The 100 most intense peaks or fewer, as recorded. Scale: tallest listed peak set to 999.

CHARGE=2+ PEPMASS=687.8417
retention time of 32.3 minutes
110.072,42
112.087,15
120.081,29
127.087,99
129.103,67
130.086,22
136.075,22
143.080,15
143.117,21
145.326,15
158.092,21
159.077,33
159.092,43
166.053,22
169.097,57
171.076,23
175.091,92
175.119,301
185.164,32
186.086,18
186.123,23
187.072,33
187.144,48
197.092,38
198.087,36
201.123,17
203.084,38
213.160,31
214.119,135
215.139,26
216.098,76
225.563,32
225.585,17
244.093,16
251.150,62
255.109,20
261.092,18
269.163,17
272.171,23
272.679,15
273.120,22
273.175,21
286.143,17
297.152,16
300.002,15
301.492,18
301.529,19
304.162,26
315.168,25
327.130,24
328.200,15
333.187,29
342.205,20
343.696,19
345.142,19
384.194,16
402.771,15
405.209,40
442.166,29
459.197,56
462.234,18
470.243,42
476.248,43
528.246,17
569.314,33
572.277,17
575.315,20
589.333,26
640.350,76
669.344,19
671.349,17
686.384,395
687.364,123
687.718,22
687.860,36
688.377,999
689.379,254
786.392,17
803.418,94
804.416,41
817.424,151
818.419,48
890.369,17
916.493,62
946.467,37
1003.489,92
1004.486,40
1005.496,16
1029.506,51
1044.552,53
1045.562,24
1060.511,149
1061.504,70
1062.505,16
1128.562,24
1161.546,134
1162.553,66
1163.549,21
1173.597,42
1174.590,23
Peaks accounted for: 112.087: immonium R-NH3, 158.092: y1-NH3, 175.119: y1, 186.123: a2, 197.092: b2-NH3, 198.087: internal TGG-H2O, 214.119: b2, 216.098: internal TGG, 244.093: internal GGE, 255.109: internal NTG-H2O, 273.120: internal NTG, 304.162: y2, 315.168: b3, 343.696: y6++, 345.142: internal TGGE, 405.209: y3, 476.248: y4, 572.277: y11-H2O++, 589.333: y5, 817.424: y7, 818.419: y7 M+1, 946.467: y8, 1003.489: y9, 1004.486: y9 M+1, 1005.496: y9 M+2, 1060.511: y10
Leading candidate: VNTGGEMPLATER, 99%
Modified residues: none
Chemical formula: C56H95N17O21S
Matched intensity: 26%
Backbone bonds with an ion: 11 of 12

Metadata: Source species: Streptomyces peucetius subsp. caesius. The industrial Streptomyces peucetius strain G001 was engineered with aclarubicin and rhodomycin pathway genes and a dnrS deletion to produce N,N-dimethylated anthracyclines. Label-free quantitative proteomics of the engineered strain MAG304, grown in E1 medium and harvested after 2, 3 or 4 days, was used to check whether the P450 DoxA is abundant enough. The digesting enzyme was trypsin. Note that the data were acquired on Q Exactive HF with HCD fragmentation.